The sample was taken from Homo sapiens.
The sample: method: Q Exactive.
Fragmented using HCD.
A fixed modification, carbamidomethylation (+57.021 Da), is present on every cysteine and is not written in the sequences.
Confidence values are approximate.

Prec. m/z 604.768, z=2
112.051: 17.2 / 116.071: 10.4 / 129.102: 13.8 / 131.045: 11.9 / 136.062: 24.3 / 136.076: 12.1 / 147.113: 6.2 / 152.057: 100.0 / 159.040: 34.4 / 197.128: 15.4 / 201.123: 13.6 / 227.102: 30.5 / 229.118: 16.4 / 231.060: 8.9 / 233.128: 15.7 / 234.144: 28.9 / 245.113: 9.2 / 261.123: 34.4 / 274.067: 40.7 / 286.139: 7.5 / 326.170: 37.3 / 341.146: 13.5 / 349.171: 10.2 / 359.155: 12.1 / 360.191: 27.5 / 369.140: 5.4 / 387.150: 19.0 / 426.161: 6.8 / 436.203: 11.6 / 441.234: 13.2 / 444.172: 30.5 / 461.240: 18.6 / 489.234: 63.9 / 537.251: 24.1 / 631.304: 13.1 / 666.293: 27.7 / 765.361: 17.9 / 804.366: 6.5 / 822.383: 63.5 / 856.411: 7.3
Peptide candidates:
* (+43.01)-DDLGVETSDSK (prob. 0.99)
Modified residues: carbamylation on the N-terminus
Chemical formula: C47H77N13O24
Calculated monoisotopic mass: 1207.5204 Da
Matched intensity: 46%
Protein: Splicing factor 45 (RBM17, Q96I25)
Protein positions: 5-15
Measured neutral mass: 1207.521 Da
Order taken from the database: none
Identified fragments: 129.102 -> y1-H2O, 131.045 -> a1, 147.113 -> y1, 159.040 -> b1, 201.123 -> internal-DL-CO, 229.118 -> internal-DL, 234.144 -> y2, 274.067 -> b2, 286.139 -> internal-DLG, 349.171 -> y3, 359.155 -> a3, 369.140 -> b3-H2O, 387.150 -> b3, 426.161 -> b4-H2O, 436.203 -> y4, 444.172 -> b4, 537.251 -> y5, 666.293 -> y6, 765.361 -> y7, 804.366 -> y8-H2O, 822.383 -> y8